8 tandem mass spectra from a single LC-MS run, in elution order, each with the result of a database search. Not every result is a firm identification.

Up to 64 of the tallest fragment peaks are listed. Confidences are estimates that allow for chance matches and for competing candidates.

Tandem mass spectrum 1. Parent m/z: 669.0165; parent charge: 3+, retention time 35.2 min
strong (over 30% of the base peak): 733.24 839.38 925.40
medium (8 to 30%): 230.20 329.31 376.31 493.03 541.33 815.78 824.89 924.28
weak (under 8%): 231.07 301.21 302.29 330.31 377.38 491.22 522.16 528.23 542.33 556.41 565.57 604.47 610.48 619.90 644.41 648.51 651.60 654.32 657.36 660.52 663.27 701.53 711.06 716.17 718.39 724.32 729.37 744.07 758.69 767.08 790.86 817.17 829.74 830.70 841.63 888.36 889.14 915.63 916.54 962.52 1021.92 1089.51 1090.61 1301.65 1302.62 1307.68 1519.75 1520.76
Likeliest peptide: [TMT6plex]-VPDSTYEMIGGLDK[TMT6plex] and a sodium ion in place of a proton (+21.982 Da), position not fixed by the fragments (90%)
Marked peaks: 839.38 y(13) 2+, 733.24 y(11) 2+, 815.78 b(13) 2+, 376.31 y(1), 541.33 b(3), 329.31 b(1), 301.21 a(1), 663.27 precursor-H2O 3+, 542.33 b(3) M+1, 718.39 y(5), 377.38 y(1) M+1

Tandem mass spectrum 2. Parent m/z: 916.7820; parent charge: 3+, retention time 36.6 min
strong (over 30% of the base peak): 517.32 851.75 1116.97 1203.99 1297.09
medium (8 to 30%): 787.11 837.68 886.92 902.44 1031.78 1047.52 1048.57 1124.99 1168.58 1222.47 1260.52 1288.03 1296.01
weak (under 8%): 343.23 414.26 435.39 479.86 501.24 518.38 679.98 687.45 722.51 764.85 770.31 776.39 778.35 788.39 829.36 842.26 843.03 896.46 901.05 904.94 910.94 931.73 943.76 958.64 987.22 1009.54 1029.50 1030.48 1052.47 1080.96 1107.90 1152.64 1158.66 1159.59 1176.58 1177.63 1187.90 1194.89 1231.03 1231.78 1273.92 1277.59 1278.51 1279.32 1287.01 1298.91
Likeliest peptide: [TMT6plex]-LASGETVAAFC[Carbamidomethyl]LTEPSSGSDAASIR, carrying a sodium ion in place of a proton (+21.982 Da) at an undetermined site (90%)
Marked peaks: 1116.97 b(20) 2+, 851.75 b(14) 2+, 1203.99 y(24) 2+, 517.32 y(5), 1047.52 y(11), 886.92 y(17)-H2O 2+, 1288.03 b(24) 2+, 1048.57 y(11) M+1, 1222.47 b(23)-H2O 2+ or b(23)-NH3 2+, 1031.78 y(20) 2+, 787.11 y(15) 2+, 1124.99 y(22) 2+, 518.38 y(5) M+1, 687.45 b(5), 958.64 b(8), 788.39 b(6), 343.23 b(1), 1176.58 b(10), 414.26 b(2), 1158.66 b(10)-H2O, 931.73 y(18) 2+, 501.24 b(3), 776.39 y(8), 1177.63 b(10) M+1

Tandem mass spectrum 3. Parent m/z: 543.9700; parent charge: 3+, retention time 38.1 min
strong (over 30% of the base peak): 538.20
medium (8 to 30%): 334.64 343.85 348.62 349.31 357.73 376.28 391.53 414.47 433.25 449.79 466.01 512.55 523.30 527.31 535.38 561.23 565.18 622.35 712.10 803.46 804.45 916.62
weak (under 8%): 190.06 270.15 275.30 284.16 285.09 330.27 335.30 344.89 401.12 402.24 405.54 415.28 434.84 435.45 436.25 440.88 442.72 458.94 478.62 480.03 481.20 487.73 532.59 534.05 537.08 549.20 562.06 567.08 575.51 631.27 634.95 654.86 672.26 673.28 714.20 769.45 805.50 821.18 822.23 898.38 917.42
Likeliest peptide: [TMT6plex]-LHSFLGDD[Dehydrated]VFLR (65%); or [TMT6plex]-LHSFLGD[Dehydrated]DVFLR (25%)
The doubt is over which residue is modified.
Marked peaks under the best match: 538.20 precursor-H2O 3+, 803.46 y(7), 357.73 b(4) 2+, 523.30 y(9)-H2O 2+, 916.62 y(8), 414.47 b(5) 2+, 449.79 y(8)-H2O 2+, 714.20 b(4), 402.24 y(7) 2+, 442.72 b(6) 2+, 917.42 y(8) M+1, 631.27 y(5), 270.15 y(2)-H2O

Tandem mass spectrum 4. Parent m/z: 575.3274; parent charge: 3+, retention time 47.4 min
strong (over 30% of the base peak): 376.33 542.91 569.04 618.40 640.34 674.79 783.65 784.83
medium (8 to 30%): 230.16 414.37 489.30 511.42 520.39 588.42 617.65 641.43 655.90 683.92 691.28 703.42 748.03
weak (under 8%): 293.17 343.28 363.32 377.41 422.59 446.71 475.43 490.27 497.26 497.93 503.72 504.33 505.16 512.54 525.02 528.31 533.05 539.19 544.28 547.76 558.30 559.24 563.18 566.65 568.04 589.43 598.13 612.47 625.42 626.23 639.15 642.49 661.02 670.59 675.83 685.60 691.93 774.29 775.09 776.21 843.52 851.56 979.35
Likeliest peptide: [TMT6plex]-LAPEVMEDLVK[TMT6plex] and a sodium ion in place of a proton (+21.982 Da), position not fixed by the fragments (90%)
Marked peaks: 542.91 y(7) 2+, 674.79 b(10) 2+, 569.04 b(8) 2+, 376.33 y(1), 640.34 b(4), 588.42 y(3), 511.42 b(3), 691.28 y(10) 2+, 655.90 y(9) 2+, 703.42 y(4), 414.37 b(2), 641.43 b(4) M+1, 589.43 y(3) M+1, 475.43 y(2), 343.28 b(1), 625.42 b(9) 2+, 377.41 y(1) M+1, 512.54 b(3) M+1

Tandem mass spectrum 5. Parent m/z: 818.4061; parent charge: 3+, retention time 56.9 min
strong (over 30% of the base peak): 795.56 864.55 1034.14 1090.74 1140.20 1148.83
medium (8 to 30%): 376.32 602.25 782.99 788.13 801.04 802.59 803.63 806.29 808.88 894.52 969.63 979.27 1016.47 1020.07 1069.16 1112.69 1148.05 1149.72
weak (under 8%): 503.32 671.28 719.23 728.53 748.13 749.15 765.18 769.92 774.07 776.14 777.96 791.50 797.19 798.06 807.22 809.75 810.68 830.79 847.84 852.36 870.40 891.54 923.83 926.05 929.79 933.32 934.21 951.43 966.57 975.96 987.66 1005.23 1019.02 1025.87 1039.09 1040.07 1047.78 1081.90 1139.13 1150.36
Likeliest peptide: no confident match

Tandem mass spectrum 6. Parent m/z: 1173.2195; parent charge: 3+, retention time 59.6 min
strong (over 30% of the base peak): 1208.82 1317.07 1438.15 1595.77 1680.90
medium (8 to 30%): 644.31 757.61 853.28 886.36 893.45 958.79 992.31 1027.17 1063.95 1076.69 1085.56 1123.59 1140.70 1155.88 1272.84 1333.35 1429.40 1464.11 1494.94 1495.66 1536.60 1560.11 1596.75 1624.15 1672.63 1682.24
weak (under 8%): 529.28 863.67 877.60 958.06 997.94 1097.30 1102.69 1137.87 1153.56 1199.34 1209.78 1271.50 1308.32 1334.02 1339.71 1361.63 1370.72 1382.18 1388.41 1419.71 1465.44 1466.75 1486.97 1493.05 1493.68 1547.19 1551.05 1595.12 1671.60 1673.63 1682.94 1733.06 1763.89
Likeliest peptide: [TMT6plex]-VAEDLESEGLMAEEVQAVQQQEVYGMMPR with a sodium ion in place of a proton (+21.982 Da) (unlocalised) (40%)
Marked peaks: 1438.15 y(25) 2+, 1208.82 y(21) 2+, 1317.07 y(23) 2+, 1027.17 b(17) 2+, 644.31 b(4), 1560.11 y(27) 2+, 1140.70 b(19) 2+, 1495.66 y(26) 2+, 886.36 b(6), 1333.35 b(22) 2+, 1672.63 b(28) 2+, 1536.60 y(13), 853.28 y(7), 1123.59 y(19) 2+, 1272.84 y(22) 2+ or b(10), 1624.15 b(27) 2+, 757.61 b(5), 1464.11 b(24) 2+, 1076.69 b(18) 2+, 1595.12 y(28) 2+, 958.06 y(16) 2+, 1763.89 y(15), 1465.44 y(12), 529.28 b(3)

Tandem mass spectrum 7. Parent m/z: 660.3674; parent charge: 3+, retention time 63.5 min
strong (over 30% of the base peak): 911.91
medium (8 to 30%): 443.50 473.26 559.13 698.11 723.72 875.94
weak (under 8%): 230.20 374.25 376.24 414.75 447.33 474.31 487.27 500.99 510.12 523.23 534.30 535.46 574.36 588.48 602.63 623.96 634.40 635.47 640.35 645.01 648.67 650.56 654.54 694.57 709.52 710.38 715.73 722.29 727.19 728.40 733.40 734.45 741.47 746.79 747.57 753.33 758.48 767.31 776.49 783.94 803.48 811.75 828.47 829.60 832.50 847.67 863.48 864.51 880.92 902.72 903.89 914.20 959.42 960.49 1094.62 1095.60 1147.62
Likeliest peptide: [TMT6plex]-GSIFVVFDSIESAK[TMT6plex] with a sodium ion in place of a proton (+21.982 Da); the site is not settled (40%)
Marked peaks: 559.13 b(8) 2+, 723.72 b(11) 2+, 534.30 y(3), 654.54 precursor-H2O 3+, 863.48 y(6), 803.48 y(12) 2+, 376.24 y(1), 864.51 y(6) M+1, 733.40 b(5), 634.40 b(4), 535.46 y(3) M+1, 734.45 b(5) M+1

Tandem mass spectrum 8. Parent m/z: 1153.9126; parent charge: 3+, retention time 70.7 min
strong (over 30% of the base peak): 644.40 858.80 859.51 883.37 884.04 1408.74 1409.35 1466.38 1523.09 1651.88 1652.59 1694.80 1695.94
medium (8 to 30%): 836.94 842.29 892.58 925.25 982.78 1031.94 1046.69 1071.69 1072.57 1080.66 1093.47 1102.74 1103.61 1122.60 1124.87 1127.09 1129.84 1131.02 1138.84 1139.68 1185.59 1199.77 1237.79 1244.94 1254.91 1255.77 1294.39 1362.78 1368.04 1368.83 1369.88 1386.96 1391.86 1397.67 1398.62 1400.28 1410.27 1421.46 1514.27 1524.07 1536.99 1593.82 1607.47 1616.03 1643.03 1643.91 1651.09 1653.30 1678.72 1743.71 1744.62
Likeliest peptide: [TMT6plex]-WIDTQVVLALPYDTPVPGYMNNTVNTMR with a sodium ion in place of a proton (+21.982 Da); the site is not settled (40%)
Marked peaks: 1408.74 y(25) 2+, 1694.80 y(15), 644.40 b(3), 1523.09 y(27) 2+, 1695.94 y(15) M+1, 1466.38 y(26) 2+, 1397.67 y(12), 1244.94 y(22) 2+, 1255.77 b(9), 1398.62 y(12) M+1, 1046.69 y(18) 2+, 1071.69 b(7), 1031.94 b(16) 2+, 1237.79 b(9)-H2O, 1072.57 b(7) M+1, 1294.39 y(23) 2+, 1138.84 y(20) 2+, 1080.66 y(9) or b(17) 2+, 1593.82 y(14), 925.25 b(14)-H2O 2+, 982.78 b(15) 2+

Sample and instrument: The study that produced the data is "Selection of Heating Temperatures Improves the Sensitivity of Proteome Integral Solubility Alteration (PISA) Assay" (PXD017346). Source organism: Homo sapiens. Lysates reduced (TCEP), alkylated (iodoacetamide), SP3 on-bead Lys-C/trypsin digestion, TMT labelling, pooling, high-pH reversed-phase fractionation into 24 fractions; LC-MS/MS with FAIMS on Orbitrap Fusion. enzyme=trypsin. Data were collected with CID fragmentation on Orbitrap Fusion. The fragment scans are low resolution (about ±0.5 m/z).